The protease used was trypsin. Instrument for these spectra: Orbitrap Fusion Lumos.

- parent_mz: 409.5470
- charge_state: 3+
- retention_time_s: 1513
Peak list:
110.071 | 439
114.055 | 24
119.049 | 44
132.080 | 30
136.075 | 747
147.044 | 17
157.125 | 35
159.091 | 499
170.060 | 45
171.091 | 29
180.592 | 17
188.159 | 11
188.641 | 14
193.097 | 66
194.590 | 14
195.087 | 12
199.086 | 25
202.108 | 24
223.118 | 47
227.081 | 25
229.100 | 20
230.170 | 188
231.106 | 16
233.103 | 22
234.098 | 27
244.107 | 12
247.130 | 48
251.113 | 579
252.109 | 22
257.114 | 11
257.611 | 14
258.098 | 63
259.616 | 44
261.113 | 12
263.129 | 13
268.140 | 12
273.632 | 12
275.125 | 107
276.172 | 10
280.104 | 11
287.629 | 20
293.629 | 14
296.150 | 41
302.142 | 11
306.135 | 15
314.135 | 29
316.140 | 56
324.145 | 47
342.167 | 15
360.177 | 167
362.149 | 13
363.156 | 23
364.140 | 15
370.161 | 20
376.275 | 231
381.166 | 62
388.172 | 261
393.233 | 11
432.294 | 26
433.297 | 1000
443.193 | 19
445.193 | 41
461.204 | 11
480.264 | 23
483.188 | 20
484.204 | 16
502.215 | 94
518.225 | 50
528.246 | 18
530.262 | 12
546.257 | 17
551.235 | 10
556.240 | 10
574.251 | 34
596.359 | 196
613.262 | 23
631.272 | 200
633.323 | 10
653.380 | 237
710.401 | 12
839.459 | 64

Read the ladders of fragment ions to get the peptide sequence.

Precursor: m/z 409.5470; charge: 3+; neutral mass: 1225.619 Da.

In the y series, reading runs from the C-terminus and begins at water plus a proton (19.018):
y1 376.275: +357.257 = K(+229.16)
y2 433.297: +57.022 = G
y3 596.359: +163.062 = Y
y4 653.380: +57.021 = G
y5 839.459: +186.079 = W
How far from the last y ion to MH+? 387.17 = an unresolved gap

b ladder as read from the N-terminus, with a proton (1.007) as the base:
b1 114.055: +113.048 = A with the terminal +42.01
b2 251.113: +137.058 = H
b3 388.172: +137.059 = H
b4 574.251: +186.079 = W
b5 631.272: +57.021 = G
From: last b ion; to: whole peptide (MH+ - H2O); difference: 577.34 = an unresolved gap

So the match is [Acetyl]-AHHWGYGK[TMT6plex], and its mass works out to 1225.620 Da.

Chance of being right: 0.99
Assigned peaks: {"Imm-H": 110.071, "b1": 114.055, "Imm-Y": 136.075, "Imm-W": 159.091, "y1++": 188.641, "b3++": 194.590, "a2": 223.118, "whole tag": 230.170, "b2-H2O": 233.103, "WG internal": 244.107, "HH-CO internal": 247.130, "b2": 251.113, "HH internal": 275.125, "b4++": 287.629, "HW-CO internal": 296.150, "b5++": 316.140, "HW internal": 324.145, "a3": 360.177, "b3-H2O": 370.161, "y1": 376.275, "HWG internal": 381.166, "b3": 388.172, "y2": 433.297, "HHW internal": 461.204, "HHWG internal": 518.225, "a4": 546.257, "b4-H2O": 556.240, "b4": 574.251, "y3": 596.359, "b5-H2O": 613.262, "b5": 631.272, "y4": 653.380, "y5": 839.459}